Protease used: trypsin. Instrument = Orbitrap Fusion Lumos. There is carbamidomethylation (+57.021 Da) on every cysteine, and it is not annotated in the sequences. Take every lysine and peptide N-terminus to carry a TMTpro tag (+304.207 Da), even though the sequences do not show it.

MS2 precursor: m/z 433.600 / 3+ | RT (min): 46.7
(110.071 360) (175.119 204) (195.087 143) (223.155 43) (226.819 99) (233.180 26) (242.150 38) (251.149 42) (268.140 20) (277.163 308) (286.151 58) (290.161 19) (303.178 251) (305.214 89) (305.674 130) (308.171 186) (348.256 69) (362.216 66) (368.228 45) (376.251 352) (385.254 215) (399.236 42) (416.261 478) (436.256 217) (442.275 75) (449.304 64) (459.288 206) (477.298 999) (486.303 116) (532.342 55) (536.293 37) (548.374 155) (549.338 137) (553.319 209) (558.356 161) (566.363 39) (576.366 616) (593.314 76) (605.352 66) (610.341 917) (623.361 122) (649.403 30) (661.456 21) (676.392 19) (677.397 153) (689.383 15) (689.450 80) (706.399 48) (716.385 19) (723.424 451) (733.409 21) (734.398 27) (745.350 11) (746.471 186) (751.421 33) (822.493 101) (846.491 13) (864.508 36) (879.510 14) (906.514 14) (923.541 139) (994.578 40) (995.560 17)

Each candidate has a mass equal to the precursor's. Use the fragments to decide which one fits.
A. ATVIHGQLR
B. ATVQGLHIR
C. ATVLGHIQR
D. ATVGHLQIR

It's C: ATVLGHIQR. b and y ions matched: 13 for A, 8 for B, 16 for C and 10 for D.

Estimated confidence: high, 99%
Ions assigned:
y1 +R	175.119
y2 +Q	303.178
y3 +I	416.261
y4 +H	553.319
y4²⁺	277.163
y5 +G	610.341
y5²⁺	305.674
y6 +L	723.424
y6²⁺	362.216
y7 +V	822.493
y8 +T	923.541
b1 +A	376.251
b2 +T	477.298
b3 +V	576.366
b4 +L	689.450
b5 +G	746.471
y2-NH3	286.151
y3-NH3	399.236
y4-NH3	536.293
y5-NH3	593.314
y6-NH3	706.399
y8-NH3	906.514
b2-H2O	459.288
b3-H2O	558.356
a1	348.256
a2	449.304
a3	548.374
a4	661.456
int(GH)	195.087
int(HI-CO)	223.155
int(IQ)	242.150
int(HI)	251.149
int(LGH)	308.171
imm H	110.071
cleaved tag	305.214
Looks chimeric with: MLQHTPIR [z=3] - y3 385.254, y4 486.303, b2 549.338, y5 623.361, b3 677.397, y6 751.421, y7 864.508